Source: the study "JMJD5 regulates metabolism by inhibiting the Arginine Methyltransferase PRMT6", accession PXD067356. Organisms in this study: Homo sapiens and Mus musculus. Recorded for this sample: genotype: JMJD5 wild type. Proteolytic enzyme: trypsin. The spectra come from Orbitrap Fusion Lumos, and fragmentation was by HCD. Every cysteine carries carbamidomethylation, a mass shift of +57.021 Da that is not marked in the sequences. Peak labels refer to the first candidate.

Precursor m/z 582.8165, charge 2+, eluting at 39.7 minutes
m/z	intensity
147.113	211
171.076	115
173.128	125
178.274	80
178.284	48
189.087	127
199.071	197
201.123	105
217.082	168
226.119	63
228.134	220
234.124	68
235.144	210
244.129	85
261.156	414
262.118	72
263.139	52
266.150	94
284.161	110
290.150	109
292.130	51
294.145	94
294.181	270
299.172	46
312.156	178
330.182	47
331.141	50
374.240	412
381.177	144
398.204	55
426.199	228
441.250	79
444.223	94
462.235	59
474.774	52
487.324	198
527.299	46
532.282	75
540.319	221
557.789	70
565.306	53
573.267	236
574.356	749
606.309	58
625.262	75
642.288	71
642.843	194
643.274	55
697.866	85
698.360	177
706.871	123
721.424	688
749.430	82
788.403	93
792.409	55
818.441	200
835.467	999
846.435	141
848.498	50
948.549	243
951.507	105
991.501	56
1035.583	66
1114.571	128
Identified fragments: y1 = 147.113, int(SI-CO) = 173.128, a2 = 189.087, b2-H2O = 199.071, int(SI) = 201.123, b2 = 217.082, int(IN) = 228.134, int(NF-CO) = 234.124, y2-NH3 = 244.129, y2 = 261.156, int(NF) = 262.118, b3-H2O = 312.156, y3 = 374.240, b4-H2O = 426.199, int(SINF) = 462.235, y8++ = 474.774, y4 = 487.324, b5-H2O = 573.267, y5 = 574.356, y6 = 721.424, y7-NH3 = 818.441, y7 = 835.467, y8 = 948.549, y9 = 1035.583
First choice: ESINFSILNK
Posterior probability: 99%
Other candidates: none
Calculated monoisotopic mass: 1163.6186 Da | Precursor mass error: -0.2 ppm | Matched intensity: 61% | Bonds covered: 9 of 9 | Order taken from the database: none